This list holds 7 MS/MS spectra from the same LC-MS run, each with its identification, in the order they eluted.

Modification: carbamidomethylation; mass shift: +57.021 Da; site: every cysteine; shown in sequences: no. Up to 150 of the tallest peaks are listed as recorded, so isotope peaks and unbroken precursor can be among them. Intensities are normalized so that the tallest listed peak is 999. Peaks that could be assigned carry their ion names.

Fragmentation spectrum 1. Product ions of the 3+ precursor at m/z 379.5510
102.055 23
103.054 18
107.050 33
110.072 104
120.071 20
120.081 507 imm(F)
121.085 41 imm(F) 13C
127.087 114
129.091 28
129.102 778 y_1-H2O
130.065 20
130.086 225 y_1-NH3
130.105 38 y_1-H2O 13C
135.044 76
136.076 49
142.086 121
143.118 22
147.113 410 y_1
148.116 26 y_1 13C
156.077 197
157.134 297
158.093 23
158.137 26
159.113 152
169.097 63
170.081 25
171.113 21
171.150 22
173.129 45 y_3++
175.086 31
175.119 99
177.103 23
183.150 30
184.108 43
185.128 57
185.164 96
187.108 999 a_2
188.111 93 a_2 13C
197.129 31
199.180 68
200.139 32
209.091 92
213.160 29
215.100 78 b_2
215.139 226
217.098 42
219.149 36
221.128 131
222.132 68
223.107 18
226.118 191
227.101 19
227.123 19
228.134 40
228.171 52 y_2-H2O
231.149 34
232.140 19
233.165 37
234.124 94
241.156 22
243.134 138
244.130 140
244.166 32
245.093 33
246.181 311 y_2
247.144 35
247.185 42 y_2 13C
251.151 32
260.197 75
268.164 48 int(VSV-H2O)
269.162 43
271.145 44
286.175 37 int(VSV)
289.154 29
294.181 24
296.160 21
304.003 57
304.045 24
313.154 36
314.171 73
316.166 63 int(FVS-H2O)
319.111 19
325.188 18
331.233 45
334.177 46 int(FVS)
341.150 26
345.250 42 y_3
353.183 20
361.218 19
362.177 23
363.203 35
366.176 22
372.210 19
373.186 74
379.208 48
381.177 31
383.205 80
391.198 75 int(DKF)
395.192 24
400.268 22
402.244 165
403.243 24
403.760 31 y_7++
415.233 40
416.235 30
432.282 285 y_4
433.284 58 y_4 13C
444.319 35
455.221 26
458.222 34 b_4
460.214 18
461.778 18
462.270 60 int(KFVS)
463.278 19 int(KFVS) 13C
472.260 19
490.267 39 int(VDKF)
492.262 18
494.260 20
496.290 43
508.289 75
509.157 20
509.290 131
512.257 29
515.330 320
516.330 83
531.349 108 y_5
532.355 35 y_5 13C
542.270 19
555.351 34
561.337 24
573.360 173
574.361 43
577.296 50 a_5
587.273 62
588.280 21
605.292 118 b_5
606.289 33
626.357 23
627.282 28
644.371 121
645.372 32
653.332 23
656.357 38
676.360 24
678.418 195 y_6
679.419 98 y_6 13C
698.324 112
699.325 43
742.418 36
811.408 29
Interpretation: DVDKFVSVVK selected as M+1 (confidence 99%)
Formula: C52H86N12O16
Theoretical neutral mass: 1134.6285 Da

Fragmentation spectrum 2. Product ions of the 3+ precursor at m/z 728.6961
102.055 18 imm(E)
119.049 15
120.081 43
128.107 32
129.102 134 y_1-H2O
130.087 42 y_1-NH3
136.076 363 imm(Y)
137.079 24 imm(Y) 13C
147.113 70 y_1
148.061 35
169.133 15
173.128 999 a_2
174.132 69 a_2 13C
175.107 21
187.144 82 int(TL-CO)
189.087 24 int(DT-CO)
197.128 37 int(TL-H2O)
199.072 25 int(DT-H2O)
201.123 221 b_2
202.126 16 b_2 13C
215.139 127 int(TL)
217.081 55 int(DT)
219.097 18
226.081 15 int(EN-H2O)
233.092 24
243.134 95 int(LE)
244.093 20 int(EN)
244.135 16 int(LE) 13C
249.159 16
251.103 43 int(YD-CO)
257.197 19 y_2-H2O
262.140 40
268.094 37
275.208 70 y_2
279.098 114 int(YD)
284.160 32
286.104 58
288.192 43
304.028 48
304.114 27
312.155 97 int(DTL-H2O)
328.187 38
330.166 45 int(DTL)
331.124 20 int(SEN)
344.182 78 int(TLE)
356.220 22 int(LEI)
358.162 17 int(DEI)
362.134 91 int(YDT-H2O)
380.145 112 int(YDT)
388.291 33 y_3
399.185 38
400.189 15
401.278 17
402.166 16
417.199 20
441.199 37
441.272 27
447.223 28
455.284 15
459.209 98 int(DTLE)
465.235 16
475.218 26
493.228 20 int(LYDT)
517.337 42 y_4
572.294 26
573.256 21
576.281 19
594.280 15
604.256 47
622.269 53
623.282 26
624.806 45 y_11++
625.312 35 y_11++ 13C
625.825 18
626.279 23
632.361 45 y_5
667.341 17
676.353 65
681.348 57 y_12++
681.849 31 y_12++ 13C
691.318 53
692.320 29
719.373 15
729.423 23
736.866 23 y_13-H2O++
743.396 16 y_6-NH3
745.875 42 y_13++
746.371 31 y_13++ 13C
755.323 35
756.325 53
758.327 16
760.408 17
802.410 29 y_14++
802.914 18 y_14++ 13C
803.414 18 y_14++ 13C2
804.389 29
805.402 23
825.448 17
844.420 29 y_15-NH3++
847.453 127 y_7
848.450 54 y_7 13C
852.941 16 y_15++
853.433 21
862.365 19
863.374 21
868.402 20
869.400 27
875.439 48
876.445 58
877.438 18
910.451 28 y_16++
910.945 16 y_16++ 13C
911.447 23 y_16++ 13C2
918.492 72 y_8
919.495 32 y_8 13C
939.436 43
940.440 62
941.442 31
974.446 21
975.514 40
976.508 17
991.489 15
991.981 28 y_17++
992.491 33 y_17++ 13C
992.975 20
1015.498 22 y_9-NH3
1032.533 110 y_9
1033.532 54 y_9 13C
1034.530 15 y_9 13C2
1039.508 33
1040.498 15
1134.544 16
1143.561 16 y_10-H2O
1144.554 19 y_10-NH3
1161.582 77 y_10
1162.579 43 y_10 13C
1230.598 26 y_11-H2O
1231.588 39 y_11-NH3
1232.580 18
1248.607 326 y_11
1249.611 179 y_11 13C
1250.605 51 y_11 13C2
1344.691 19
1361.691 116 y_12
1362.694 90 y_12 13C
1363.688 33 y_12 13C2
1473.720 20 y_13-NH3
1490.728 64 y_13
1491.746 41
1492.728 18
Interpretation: SLYDTLEISENASQDEIKK selected as M+1 (confidence 99%)
Formula: C93H151N23O37
Theoretical neutral mass: 2182.0641 Da
Source protein: Co-chaperone-curved DNA binding protein (cbpA, A0AAI8MLQ7)

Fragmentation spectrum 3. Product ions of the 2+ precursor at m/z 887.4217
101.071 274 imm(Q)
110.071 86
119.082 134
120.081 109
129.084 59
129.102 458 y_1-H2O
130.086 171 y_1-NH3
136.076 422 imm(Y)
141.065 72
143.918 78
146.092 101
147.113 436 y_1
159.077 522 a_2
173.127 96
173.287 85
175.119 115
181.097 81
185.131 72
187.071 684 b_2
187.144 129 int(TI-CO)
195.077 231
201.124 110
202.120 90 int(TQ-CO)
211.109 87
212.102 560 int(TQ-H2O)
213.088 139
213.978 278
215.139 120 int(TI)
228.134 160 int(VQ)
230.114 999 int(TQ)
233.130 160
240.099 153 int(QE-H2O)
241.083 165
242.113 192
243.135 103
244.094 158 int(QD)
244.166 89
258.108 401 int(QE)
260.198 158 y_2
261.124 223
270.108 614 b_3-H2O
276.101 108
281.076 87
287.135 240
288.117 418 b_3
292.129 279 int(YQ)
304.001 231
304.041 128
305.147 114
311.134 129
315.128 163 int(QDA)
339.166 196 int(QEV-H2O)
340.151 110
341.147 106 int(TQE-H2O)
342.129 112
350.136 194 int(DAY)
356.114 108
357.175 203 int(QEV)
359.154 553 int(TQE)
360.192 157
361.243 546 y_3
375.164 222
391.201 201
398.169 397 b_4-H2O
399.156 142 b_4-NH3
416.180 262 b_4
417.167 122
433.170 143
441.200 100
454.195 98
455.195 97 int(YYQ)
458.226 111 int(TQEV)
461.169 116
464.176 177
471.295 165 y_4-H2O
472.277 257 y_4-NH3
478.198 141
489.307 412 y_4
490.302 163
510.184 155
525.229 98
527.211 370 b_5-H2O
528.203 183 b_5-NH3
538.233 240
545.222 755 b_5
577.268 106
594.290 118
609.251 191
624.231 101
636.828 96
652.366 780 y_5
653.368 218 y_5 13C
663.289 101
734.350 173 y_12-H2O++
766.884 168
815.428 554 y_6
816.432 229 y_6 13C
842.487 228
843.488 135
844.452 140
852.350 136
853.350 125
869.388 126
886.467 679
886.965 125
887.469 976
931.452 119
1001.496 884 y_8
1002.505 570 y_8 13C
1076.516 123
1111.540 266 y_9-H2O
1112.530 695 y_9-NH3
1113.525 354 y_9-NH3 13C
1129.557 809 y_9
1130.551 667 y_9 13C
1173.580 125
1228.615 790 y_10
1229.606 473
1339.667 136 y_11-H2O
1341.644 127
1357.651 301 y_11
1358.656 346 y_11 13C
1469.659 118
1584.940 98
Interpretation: DATQEVQDAYYQTIK selected as M+1 (confidence 99%)
Formula: C77H117N19O29
Theoretical neutral mass: 1771.8265 Da
Source protein: Glutamyl-tRNA(Gln) amidotransferase subunit A (gatA, A0AAI8MKQ4)

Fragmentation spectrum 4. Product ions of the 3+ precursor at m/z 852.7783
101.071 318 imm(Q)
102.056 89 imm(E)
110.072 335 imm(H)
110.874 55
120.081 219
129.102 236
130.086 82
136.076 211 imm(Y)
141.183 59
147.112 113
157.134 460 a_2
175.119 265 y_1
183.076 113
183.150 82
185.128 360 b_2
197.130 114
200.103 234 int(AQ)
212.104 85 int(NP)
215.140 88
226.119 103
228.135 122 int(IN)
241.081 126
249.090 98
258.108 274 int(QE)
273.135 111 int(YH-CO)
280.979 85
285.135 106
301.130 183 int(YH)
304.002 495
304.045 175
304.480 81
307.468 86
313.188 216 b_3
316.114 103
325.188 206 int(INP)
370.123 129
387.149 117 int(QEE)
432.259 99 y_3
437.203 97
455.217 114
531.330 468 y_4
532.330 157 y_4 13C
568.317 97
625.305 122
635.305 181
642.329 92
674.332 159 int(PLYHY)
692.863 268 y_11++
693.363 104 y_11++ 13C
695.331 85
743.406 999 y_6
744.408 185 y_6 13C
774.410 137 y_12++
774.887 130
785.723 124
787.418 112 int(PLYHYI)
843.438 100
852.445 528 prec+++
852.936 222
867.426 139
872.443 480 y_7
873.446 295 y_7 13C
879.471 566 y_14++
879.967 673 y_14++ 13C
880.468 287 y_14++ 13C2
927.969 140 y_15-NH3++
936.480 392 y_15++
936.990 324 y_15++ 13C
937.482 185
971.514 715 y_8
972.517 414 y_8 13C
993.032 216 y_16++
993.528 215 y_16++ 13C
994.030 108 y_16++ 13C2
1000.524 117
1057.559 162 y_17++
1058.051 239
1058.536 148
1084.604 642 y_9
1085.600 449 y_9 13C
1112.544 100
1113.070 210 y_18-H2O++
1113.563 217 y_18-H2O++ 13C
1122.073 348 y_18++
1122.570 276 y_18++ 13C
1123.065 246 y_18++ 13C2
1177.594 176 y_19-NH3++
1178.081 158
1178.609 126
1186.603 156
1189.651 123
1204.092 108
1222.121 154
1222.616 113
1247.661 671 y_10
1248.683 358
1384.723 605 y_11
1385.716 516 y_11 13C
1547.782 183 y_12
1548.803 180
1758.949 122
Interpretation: IAQEEINPLYHYIVEPDVKER selected as M+1 (confidence 99%)
Formula: C116H179N29O36
Theoretical neutral mass: 2554.3068 Da
Source protein: Transcription termination/antitermination protein NusA (nusA, A0AAI8MLH6)

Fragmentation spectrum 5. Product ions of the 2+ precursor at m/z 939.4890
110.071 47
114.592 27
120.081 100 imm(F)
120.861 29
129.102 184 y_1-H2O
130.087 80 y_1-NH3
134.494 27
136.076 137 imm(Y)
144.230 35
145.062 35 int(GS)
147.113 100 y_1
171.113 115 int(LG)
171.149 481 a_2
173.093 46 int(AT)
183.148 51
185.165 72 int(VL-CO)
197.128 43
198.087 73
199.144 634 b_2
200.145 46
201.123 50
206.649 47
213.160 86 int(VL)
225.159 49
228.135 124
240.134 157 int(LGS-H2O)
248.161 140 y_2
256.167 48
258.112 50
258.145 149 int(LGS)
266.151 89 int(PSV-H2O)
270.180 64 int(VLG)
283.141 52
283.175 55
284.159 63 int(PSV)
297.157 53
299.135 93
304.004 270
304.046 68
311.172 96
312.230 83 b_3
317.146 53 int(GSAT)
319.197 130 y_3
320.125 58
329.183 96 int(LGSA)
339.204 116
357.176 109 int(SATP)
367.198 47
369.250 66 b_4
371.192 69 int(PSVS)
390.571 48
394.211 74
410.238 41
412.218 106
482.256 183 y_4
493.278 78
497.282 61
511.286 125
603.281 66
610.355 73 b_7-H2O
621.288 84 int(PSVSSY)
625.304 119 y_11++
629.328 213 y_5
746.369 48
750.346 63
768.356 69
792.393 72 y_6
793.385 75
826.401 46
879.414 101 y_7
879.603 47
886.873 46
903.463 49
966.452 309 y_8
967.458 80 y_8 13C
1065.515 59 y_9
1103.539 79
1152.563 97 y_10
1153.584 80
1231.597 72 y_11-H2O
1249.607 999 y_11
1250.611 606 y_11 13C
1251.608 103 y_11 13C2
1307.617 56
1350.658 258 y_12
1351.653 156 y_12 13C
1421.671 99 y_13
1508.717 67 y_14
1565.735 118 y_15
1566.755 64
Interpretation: VVLGSATPSVSSYFYATK selected as M+1 (confidence 99%)
Formula: C87H133N19O27
Theoretical neutral mass: 1875.9618 Da
Source protein: Replication restart protein PriA (priA, A0AAI8ML91)

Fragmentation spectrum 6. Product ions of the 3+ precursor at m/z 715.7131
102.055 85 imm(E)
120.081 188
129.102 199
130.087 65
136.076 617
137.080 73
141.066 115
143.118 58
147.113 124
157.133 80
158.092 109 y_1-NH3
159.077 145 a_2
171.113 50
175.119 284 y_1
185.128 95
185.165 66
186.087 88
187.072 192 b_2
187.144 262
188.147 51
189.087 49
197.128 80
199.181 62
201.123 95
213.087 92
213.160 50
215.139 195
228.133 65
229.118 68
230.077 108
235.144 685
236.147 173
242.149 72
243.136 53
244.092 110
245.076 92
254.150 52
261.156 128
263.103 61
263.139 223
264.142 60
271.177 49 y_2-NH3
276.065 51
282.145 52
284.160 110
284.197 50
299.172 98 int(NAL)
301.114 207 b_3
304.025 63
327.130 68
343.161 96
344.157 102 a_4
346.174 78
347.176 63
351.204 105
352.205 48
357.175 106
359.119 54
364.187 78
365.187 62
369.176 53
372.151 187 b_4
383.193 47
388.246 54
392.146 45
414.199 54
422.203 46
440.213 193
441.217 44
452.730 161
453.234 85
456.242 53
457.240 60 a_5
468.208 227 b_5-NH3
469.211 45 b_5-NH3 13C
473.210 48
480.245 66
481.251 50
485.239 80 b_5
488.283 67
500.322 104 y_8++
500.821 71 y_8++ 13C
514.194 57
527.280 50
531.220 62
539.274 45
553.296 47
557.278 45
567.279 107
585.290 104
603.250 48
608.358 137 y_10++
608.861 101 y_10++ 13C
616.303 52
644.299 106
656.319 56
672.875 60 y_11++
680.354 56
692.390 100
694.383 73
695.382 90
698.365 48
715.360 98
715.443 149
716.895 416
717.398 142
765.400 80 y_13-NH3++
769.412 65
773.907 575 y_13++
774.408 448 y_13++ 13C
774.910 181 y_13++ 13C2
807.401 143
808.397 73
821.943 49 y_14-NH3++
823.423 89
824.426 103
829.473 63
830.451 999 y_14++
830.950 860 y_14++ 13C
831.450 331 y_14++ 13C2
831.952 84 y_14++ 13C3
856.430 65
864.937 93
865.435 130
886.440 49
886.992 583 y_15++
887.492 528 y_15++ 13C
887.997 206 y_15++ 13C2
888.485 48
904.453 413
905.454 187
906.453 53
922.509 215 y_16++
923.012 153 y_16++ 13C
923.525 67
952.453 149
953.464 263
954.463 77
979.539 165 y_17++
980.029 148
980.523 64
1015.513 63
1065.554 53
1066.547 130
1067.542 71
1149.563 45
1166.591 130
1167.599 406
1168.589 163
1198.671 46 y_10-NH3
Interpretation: GENALLDSESEIRESILLR selected as M+1 (confidence 99%)
Formula: C90H154N26O34
Theoretical neutral mass: 2143.1121 Da
Source protein: Phosphoenolpyruvate carboxylase (ppc, A0AAI8QHA9)

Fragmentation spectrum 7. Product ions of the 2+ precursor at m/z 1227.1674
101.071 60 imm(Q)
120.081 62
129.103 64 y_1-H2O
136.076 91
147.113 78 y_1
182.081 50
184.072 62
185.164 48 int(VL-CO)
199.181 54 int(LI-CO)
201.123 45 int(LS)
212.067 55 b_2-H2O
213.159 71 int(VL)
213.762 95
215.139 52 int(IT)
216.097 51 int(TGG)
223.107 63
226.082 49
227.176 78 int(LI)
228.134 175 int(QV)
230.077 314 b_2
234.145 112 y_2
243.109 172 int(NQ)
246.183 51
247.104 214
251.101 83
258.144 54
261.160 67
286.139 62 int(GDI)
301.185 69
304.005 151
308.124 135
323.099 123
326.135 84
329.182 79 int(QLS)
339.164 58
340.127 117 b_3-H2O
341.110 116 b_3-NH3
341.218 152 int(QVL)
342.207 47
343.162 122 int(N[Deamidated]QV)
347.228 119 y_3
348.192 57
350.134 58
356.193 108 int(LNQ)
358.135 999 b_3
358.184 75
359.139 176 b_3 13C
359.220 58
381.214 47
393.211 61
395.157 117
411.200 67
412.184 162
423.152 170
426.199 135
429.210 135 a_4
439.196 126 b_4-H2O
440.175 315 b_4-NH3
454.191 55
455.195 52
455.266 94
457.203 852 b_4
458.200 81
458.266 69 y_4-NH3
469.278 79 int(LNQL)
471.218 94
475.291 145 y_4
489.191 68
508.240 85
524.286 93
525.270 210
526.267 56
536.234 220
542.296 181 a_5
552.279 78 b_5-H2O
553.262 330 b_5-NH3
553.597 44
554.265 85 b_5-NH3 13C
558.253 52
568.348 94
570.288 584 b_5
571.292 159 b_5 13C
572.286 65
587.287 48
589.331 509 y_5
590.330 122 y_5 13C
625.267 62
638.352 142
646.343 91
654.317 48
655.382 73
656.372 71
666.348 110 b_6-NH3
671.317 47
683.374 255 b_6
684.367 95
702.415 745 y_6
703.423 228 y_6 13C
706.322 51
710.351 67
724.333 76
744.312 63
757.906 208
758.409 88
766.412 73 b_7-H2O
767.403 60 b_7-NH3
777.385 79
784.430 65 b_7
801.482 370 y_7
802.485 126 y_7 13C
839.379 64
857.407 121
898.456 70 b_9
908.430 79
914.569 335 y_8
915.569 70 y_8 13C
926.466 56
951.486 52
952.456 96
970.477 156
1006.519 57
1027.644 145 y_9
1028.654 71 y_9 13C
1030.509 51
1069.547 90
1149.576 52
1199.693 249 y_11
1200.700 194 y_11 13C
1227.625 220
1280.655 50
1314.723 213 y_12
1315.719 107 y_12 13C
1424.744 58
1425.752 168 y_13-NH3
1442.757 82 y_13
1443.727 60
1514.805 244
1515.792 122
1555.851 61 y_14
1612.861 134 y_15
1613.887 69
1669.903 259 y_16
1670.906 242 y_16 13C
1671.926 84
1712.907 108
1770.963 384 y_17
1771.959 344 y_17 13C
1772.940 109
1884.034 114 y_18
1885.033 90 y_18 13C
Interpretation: NN[Deamidated]QVLITGGLQDGDILVLNQLSK (confidence 90%); else N[Deamidated]NQVLITGGLQDGDILVLNQLSK (confidence 10%)
Formula: C106H181N29O37
Theoretical neutral mass: 2452.3173 Da
Precursor mass error: +1.2 ppm
Source protein: Efflux transporter, RND family, MFP subunit (ttgA, A0AAI8QGT8)

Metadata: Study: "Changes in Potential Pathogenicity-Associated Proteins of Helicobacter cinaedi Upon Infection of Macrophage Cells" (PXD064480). Taxonomy: Helicobacter cinaedi CCUG 18818 = ATCC BAA-847. Recorded for this sample: strain: ATCC BAA-847. Proteins were proteolysed with trypsin. Data acquired on Q Exactive HF.